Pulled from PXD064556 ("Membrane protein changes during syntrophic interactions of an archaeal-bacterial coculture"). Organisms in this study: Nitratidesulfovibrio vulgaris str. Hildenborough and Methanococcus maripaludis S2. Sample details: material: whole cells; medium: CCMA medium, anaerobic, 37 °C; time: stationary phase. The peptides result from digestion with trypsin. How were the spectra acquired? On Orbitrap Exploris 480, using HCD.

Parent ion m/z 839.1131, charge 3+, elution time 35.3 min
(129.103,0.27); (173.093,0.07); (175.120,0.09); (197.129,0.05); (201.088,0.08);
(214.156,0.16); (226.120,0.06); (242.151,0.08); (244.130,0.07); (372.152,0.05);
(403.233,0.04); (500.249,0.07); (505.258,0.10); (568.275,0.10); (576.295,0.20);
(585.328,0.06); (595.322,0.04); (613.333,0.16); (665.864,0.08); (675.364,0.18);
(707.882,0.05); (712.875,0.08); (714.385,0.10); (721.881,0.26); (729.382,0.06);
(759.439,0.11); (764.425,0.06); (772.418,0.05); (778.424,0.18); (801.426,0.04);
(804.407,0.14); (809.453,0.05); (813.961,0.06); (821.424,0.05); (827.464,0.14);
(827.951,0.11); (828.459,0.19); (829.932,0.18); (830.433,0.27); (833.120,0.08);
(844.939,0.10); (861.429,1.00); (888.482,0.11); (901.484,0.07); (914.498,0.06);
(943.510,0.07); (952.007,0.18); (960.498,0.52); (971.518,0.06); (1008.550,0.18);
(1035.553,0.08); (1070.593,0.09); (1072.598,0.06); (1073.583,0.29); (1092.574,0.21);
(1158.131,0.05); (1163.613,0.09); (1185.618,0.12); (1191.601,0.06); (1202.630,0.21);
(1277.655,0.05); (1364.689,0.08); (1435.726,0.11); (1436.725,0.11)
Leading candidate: AEGNKLTISGVDKELVGEVAAQMR [99%]
Modified residues: none
Elemental formula: C106H183N31O37S
Theoretical neutral mass: 2514.3112 Da
Precursor mass error: +2.5 ppm
Intensity explained: 67%
Bond coverage: 19 of 23
Taxon: Nitratidesulfovibrio vulgaris
Peak annotations:
- a2, 173.093
- y1, 175.120
- b2, 201.088
- int(DK), 244.130
- b4, 372.152
- b5, 500.249
- y4, 505.258
- y5, 576.295
- b6-H2O, 595.322
- b6, 613.333
- y12(2+), 665.864
- y6, 675.364
- b14-H2O(2+), 712.875
- b7, 714.385
- b14(2+), 721.881
- y22(3+), 772.418
- b15(2+), 778.424
- y15(2+), 801.426
- y7, 804.407
- b8-H2O, 809.453
- b8, 827.464
- b16(2+), 827.951
- b16(2+) M+1, 828.459
- y16(2+), 844.939
- y8, 861.429
- y17(2+), 901.484
- b9, 914.498
- y18(2+), 952.007
- y9, 960.498
- b10, 971.518
- y19(2+), 1008.550
- b11, 1070.593
- y20(2+), 1072.598
- y10, 1073.583
- y22(2+), 1158.131
- b12, 1185.618
- y11, 1202.630
Probably mixed in: QIASNAGFEGSIVVER (2+), giving b2 242.151, y3 403.233, y7 759.439, y8 888.482, y9 1035.553, y10 1092.574, y11 1163.613, y12 1277.655, y13 1364.689, y14 1435.726